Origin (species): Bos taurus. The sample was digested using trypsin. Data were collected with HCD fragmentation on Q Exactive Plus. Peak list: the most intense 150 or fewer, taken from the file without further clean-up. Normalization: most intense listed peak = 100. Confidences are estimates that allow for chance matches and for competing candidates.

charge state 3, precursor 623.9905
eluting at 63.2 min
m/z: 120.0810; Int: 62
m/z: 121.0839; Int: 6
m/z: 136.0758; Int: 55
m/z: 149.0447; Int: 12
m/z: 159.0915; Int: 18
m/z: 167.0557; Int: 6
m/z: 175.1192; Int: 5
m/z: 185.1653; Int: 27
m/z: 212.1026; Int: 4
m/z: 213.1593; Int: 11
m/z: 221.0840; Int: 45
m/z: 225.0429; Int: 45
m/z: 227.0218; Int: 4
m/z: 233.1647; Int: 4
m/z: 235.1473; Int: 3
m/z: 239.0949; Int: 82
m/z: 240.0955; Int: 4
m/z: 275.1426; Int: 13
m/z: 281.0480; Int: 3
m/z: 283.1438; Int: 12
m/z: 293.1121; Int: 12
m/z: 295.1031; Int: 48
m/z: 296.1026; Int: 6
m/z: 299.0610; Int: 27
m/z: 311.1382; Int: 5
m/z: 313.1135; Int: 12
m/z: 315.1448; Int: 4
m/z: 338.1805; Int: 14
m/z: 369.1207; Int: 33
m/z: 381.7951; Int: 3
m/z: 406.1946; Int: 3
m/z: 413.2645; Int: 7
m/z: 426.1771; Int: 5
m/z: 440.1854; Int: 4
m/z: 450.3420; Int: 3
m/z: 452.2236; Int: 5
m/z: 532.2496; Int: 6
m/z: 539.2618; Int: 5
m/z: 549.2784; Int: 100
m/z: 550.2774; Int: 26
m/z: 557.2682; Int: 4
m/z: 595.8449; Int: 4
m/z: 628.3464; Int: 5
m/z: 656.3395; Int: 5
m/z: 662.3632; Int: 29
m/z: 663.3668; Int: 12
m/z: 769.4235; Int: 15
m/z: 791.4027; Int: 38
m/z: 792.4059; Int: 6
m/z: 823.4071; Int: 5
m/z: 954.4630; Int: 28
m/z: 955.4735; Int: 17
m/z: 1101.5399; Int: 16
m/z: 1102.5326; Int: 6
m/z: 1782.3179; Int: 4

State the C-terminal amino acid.
Arginine [R].

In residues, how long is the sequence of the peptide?
Residues: 15.

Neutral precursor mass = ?
1868.950 Da, calculated as (m/z − 1.00728) × 3.

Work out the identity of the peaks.
175.1192 y1 +R
338.1805 y2 +Y
452.2236 y3 +N
549.2784 y4 +P
275.1426 y4^2
662.3632 y5 +L
791.4027 y6 +E
954.4630 y7 +Y
1101.5399 y8 +F
213.1593 b2 +VL
656.3395 b6
769.4235 b7 +I
532.2496 y4-NH3
185.1653 a2
628.3464 a6
212.1026 internal-PN
283.1438 internal-FY-CO
293.1121 internal-YE
311.1382 internal-FY
315.1448 internal-GAW
406.1946 internal-YEL
120.0810 immonium F
136.0758 immonium Y
159.0915 immonium W
121.0839 immonium F 13C
550.2774 y4 13C
663.3668 y5 13C
792.4059 y6 13C
955.4735 y7 13C

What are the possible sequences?
VLEGAWIFYELPNYR (0.99)

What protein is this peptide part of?
Gamma-crystallin S (CRYGS, P06504), residues 132 to 146.

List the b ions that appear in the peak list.
b2, b6 and b7.

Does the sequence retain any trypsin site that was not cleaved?
The peptide contains none.

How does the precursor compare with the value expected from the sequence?
The error is +1.9 ppm relative to the theoretical m/z of 623.9893.